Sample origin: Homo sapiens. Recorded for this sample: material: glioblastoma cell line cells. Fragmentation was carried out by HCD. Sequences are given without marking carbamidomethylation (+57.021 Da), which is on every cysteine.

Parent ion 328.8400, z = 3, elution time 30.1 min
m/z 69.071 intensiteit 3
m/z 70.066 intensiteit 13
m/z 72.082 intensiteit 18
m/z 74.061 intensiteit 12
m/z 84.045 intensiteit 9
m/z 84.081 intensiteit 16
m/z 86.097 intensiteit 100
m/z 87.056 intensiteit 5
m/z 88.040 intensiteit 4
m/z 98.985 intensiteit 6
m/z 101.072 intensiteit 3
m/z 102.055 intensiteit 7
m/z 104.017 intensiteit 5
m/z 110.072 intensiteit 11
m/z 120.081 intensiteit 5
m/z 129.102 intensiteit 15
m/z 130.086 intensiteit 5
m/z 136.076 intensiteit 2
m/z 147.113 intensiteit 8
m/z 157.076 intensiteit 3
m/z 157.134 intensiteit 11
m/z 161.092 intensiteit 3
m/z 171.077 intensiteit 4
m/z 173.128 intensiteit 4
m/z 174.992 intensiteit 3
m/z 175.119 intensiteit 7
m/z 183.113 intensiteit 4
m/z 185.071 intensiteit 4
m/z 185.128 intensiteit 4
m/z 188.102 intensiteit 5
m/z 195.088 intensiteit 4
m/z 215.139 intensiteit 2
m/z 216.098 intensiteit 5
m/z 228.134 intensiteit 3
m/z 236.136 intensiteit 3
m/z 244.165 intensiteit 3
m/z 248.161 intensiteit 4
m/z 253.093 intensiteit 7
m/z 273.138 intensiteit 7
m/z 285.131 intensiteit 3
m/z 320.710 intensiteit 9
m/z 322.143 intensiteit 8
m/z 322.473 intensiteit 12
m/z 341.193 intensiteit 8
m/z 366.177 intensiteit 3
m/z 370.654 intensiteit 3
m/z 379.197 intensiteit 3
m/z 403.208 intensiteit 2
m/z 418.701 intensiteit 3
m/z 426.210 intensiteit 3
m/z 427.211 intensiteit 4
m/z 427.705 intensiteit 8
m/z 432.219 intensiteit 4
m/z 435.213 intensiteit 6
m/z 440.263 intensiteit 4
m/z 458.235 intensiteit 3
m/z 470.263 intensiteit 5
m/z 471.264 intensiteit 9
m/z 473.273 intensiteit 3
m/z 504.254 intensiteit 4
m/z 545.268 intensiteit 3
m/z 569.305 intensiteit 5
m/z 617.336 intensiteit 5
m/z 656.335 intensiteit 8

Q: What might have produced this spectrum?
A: LNTSEVGHK (probable, 90%)

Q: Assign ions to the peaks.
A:
86.097  imm(L/I)
72.082  imm(V)
84.081  imm(K-NH3)
129.102  y1-H2O
74.061  y1²⁺
110.072  imm(H)
84.045  imm(E-H2O)
427.705  y8-NH3²⁺
656.335  y6
341.193  y3
147.113  y1
102.055  imm(E)
188.102  int(NT-CO)
569.305  y5
87.056  imm(N)
130.086  y1-NH3
216.098  int(NT)
440.263  y4
427.211  y8-H2O²⁺
195.088  int(GH)
379.197  y7²⁺
228.134  b2

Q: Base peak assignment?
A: Ion imm(L/I) is the peak at m/z 86.097: the immonium ion of leucine or isoleucine.

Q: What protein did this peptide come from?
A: Synergin gamma (SYNRG, Q9UMZ2), residues 220 to 228.